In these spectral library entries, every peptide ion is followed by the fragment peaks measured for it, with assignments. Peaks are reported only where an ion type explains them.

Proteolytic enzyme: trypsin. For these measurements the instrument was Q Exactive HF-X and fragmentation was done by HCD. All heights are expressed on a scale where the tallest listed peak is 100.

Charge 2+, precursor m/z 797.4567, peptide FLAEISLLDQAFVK
• 120.083:77 F immonium
• 129.104:13 y1-H2O
• 147.115:24 y1
• 185.131:14 internal-LA
• 201.089:28 internal-AE
• 233.168:100 a2
• 261.163:89 b2
• 314.175:25 internal-LAE
• 332.200:37 b3
• 393.254:20 y3
• 461.246:50 b4
• 592.348:19 y5
• 707.377:36 y6
• 820.467:54 y7
• 933.544:36 y8
• 1020.585:100 y9
• 1133.659:35 y10
• 1262.724:18 y11
• 1333.745:44 y12
Est. probability: 99%

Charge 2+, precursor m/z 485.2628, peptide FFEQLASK
• 120.082:100 F immonium
• 129.104:10 y1-H2O
• 130.088:2 y1-NH3
• 147.115:5 y1
• 159.079:2 internal-AS
• 201.126:9 y4-NH3++
• 216.137:2 y2-H2O
• 234.148:7 y2
• 240.102:2 internal-EQ-H2O
• 249.127:2 internal-FE-CO
• 258.112:4 internal-EQ
• 267.152:37 a2
• 277.121:2 internal-FE
• 295.148:7 b2
• 305.186:9 y3
• 353.185:5 internal-EQL-H2O
• 371.197:3 internal-EQL
• 405.183:3 internal-FEQ
• 418.271:7 y4
• 442.235:2 internal-EQLA
• 528.320:2 y5-H2O
• 529.308:4 y5-NH3
• 546.332:7 y5
• 657.365:7 y6-H2O
• 675.375:33 y6
• 822.446:16 y7
Est. probability: 99%

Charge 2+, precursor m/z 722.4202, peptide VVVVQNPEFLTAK
• 101.073:10 Q immonium
• 120.082:6 F immonium
• 129.104:22 y1-H2O
• 130.088:6 y1-NH3
• 147.115:21 y1
• 171.151:62 a2
• 199.147:100 b2
• 200.142:10 y2-H2O
• 201.127:5 y2-NH3
• 218.153:76 y2
• 228.137:15 internal-VQ
• 243.112:7 internal-QN
• 298.216:54 b3
• 319.201:9 y3
• 327.207:9 internal-VVQ
• 369.291:4 a4
• 397.287:8 b4
• 432.285:7 y4
• 441.249:5 internal-VVQN
• 487.261:5 internal-PEFL
• 515.280:6 y9-H2O++
• 579.358:10 y5
• 805.456:47 y7
• 919.497:33 y8
• 1029.556:9 y9-H2O
• 1030.539:17 y9-NH3
• 1047.559:28 y9
• 1146.627:26 y10
• 1245.698:20 y11
Est. probability: 99%